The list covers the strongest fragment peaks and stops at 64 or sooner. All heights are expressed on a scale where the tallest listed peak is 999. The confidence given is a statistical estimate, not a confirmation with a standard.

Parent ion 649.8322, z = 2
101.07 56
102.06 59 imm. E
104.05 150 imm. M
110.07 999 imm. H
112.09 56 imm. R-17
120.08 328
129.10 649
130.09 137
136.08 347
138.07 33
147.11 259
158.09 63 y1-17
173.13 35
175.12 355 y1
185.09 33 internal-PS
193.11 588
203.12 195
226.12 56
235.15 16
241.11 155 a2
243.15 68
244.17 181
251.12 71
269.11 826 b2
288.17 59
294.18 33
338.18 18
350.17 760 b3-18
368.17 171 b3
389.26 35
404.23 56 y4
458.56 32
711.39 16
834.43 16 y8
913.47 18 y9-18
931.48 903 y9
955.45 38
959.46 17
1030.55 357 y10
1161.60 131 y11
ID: HMVPSLTETGAR (confident)
Modified residues: none
Theoretical neutral mass: 1297.6449 Da
Mass error: +3.8 ppm
Explained intensity: 61%
Bonds covered: 6 of 11
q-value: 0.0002
Measured neutral mass: 1297.650 Da

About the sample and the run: Species sampled: Arabidopsis thaliana. Recorded for this sample: strain: Col-0; material: roots; treatment: naphthyl acetic acid; dose: 5 µM; time: 3 days after treatment (17 days growth); medium: 0.3x Murashige and Skoog, 1% sucrose, liquid; extract: anti-GFP co-immunoprecipitation of crosslinked microsomes. The enzyme used for digestion was trypsin. The spectra were recorded on Q Exactive.